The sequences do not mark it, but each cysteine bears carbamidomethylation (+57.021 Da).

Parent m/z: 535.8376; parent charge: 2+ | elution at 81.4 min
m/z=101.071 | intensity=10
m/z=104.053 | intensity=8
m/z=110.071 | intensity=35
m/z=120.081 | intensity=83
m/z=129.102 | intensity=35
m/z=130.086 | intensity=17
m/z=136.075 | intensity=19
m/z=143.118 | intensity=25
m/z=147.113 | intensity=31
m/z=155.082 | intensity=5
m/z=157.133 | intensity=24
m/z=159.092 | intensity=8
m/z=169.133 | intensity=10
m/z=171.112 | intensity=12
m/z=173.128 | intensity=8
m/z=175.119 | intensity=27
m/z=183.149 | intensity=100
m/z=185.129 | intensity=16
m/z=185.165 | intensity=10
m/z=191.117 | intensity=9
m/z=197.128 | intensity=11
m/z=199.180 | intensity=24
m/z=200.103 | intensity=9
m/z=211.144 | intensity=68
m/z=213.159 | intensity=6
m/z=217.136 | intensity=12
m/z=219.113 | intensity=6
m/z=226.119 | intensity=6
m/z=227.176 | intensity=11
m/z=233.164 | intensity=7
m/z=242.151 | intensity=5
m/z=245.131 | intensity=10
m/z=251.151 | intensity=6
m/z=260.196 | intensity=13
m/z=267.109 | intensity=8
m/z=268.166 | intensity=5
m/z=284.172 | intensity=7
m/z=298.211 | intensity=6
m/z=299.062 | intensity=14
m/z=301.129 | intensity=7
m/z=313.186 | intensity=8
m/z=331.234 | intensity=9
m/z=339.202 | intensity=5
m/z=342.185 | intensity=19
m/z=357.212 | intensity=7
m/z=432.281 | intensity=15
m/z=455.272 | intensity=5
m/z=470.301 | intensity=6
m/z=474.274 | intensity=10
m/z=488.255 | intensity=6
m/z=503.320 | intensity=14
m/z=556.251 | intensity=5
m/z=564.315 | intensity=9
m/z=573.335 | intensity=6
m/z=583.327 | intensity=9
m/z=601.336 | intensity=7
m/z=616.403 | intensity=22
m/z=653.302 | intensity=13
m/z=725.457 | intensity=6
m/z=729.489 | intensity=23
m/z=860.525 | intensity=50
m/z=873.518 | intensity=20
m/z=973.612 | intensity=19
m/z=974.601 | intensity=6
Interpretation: PLMLLATALK - near certain, 99%
Bond coverage: 9 of 9 | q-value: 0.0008 | Source protein: Protein phosphatase 1 regulatory subunit 37 (PPP1R37, O75864) | Species: Homo sapiens | Precursor neutral mass: 1069.661 Da | Order not shown by the fragments: none
Labelled peaks: imm M (104.053), y1-H2O (129.102), y1-NH3 (130.086), y1 (147.113), a2 (183.149), b2 (211.144), y2 (260.196), internal LLA (298.211), y3 (331.234), b3 (342.185), internal LATA (357.212), y4 (432.281), b4 (455.272), y5 (503.320), y6 (616.403), y7 (729.489), y8 (860.525), y9 (973.612)

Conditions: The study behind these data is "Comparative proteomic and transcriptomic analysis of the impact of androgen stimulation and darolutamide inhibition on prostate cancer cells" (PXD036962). Sample from Homo sapiens. Sample conditions: strain: VCaP; material: prostate cancer cell line. The proteins underwent trypsin digestion. Data were collected with HCD fragmentation on Q Exactive Plus.